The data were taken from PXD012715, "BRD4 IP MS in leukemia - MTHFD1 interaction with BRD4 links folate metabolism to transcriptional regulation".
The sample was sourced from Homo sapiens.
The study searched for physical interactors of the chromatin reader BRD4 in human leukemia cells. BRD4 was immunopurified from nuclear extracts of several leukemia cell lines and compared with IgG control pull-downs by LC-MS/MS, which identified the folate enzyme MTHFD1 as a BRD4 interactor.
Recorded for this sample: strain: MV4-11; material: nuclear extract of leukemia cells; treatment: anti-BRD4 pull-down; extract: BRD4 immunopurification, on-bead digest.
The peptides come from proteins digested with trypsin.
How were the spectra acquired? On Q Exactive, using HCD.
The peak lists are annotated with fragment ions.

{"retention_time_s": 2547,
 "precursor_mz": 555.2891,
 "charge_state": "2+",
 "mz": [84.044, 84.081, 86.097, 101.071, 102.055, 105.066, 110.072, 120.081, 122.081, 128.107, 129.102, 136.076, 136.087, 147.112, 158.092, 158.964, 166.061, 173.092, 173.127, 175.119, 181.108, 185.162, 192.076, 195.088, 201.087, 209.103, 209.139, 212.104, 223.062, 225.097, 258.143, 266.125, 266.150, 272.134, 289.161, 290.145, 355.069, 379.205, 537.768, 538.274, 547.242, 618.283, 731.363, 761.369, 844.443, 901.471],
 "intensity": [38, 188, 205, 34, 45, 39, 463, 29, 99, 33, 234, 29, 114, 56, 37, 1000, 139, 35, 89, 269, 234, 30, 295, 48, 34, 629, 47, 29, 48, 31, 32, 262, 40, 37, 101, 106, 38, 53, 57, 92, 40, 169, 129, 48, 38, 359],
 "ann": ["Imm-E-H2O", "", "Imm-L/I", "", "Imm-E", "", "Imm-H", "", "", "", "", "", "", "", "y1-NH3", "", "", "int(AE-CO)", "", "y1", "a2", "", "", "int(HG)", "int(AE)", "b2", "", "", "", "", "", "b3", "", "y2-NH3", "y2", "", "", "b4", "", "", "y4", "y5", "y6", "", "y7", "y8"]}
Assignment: AHGLLAEENR
Assignment confidence: secure
Other candidates: n/a
Modified residues: none; Formula: C46H76N16O16; Calculated mass: 1108.5625 Da; Precursor error: +1.0 ppm; Intensity explained: 52%; Backbone bonds with an ion: 7 of 9; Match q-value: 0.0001; Protein match: Nuclear mitotic apparatus protein 1 (NUMA1, Q14980); Location: 1443-1452; Precursor neutral mass: 1108.564 Da; Order taken from the database: A1-H2